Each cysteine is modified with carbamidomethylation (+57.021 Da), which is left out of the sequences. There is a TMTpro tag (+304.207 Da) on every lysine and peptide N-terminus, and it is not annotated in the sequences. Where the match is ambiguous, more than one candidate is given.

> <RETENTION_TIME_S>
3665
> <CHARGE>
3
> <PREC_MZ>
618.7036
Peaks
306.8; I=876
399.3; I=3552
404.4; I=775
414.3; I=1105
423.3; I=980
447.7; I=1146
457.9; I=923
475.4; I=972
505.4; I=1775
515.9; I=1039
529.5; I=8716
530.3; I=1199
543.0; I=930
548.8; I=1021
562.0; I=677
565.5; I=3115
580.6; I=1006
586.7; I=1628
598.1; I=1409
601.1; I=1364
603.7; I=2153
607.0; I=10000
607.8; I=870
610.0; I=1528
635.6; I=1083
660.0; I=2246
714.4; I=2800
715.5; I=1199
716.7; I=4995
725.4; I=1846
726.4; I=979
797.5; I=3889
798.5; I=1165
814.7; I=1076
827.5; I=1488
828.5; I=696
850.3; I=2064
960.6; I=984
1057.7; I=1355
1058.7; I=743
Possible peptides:
1. AVHANPPTLLLPVAH	99%
Formula: C80[13C]7H141N21[15N]2O21
Monoisotopic mass: 1853.0848 Da
Matched intensity: 50%
Cleavages seen: 10 of 14
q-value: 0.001
Protein's organism: Homo sapiens
Neutral mass: 1853.089 Da
Cleavage: one end was not made by the enzyme
Residues whose order the peaks leave open: A1-V2, P7-L9, P12-V13
Annotation: 306.8 is b3 2+, 399.3 is b5 2+, 423.3 is y4, 447.7 is b6 2+, 475.4 is b2, 529.5 is y10 2+, 586.7 is y11 2+, 603.7 is b9 2+, 660.0 is b10 2+, 716.7 is b11 2+, 797.5 is b5, 798.5 is b5 isotope, 814.7 is b13 2+, 850.3 is b14 2+, 960.6 is y9, 1057.7 is y10, 1058.7 is y10 isotope

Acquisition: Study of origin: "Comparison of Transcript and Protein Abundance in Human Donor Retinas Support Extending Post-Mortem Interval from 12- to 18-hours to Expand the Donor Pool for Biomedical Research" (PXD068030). The sample originates from Homo sapiens. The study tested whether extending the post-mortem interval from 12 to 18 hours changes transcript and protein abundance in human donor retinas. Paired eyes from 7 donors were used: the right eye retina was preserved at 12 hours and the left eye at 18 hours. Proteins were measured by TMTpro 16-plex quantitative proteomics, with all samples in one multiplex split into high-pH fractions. Sample details: material: retina (macular punch inferior to fovea); mixed in multiplex: post-mortem interval 12 h and 18 h, 7 donors; fraction: high pH fraction 30% acetonitrile. The protease here was trypsin. Setup: Orbitrap Eclipse, CID. Fragments were measured at unit resolution, so match them within 0.5 m/z.